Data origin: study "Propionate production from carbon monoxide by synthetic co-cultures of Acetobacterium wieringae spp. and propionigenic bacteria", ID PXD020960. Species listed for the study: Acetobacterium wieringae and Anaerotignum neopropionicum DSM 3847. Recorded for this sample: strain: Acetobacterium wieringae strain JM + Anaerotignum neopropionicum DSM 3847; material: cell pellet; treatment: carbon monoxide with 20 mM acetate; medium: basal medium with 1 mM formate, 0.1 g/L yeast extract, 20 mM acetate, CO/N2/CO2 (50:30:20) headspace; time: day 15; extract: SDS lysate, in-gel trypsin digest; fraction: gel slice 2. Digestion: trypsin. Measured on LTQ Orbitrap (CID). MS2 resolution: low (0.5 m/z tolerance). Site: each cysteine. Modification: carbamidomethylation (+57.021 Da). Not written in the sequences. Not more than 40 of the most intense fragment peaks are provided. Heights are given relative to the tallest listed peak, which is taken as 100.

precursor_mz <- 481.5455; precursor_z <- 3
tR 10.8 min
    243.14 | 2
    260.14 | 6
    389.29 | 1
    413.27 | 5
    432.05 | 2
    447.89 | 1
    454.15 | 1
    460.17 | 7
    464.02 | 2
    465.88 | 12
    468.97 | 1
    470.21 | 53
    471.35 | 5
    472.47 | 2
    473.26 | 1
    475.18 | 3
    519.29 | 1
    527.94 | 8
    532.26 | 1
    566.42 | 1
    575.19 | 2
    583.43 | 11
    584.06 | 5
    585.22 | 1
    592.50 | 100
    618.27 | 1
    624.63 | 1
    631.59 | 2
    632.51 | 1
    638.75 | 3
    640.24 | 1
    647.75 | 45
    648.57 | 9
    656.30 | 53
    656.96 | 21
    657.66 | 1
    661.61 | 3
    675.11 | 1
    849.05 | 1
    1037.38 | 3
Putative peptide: MQENDRETYEK
Estimated confidence: 99%
PTMs: none
Chemical formula: C58H91N17O24S
Matched intensity: 61%
Bond coverage: 4 of 10
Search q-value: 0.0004
Protein match: Chaperone protein HtpG (htpG, A0A1F2PP15)
Location: 372-382
Taxon: Acetobacterium wieringae
Residues the ladder does not order: N4-D5, R6-K11
What each peak is: 260.14 (b2), 413.27 (y6^2), 475.18 (a4), 527.94 (y8^2), 583.43 (y9-H2O^2), 592.50 (y9^2), 647.75 (y10-H2O^2 or y10-NH3^2), 656.30 (y10^2), 1037.38 (y8-NH3)